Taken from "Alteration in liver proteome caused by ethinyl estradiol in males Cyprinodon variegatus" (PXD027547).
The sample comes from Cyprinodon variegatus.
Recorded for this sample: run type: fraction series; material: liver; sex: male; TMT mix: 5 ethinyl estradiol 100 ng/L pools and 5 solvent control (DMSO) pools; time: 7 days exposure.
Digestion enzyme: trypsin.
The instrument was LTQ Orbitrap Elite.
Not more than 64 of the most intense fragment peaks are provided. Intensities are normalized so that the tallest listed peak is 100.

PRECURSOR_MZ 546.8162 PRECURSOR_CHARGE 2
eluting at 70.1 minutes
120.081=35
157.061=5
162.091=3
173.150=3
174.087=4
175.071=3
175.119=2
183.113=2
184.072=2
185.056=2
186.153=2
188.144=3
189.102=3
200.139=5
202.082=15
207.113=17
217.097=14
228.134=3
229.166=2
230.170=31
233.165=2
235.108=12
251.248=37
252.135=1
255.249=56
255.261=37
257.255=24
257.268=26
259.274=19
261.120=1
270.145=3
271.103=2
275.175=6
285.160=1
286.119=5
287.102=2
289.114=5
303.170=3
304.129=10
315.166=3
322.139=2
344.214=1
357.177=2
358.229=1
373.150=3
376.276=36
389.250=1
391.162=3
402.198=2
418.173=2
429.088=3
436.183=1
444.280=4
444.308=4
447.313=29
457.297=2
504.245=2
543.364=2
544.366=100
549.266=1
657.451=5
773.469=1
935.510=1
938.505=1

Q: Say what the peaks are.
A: y1 (376.276), y2 (447.313), y3 (544.366), y4 (657.451), b2 (235.108), b3 (322.139), b4 (436.183), b5 (549.266), b2-H2O (217.097), b3-H2O (304.129), b4-H2O (418.173), a2 (207.113), internal SS-H2O (157.061), internal SN-CO (174.087), internal SS (175.071), internal SN-H2O (184.072), internal NL-CO (200.139), internal SN (202.082), internal NL (228.134), internal SSN-H2O (271.103), internal SSN (289.114), internal SNL (315.166), internal SSNL (402.198), imm F (120.081), cleaved tag (230.170)

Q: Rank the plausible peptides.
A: FSSNLPAK(tmt) 0.99

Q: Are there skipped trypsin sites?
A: There are none.

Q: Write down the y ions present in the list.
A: y1, y2, y3 and y4.

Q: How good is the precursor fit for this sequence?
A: By calculation the m/z is 546.8162, which means an error of 0.0 ppm.

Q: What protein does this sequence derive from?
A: Large ribosomal subunit protein eL33 (A0A3Q2G7M4), residues 88 to 95.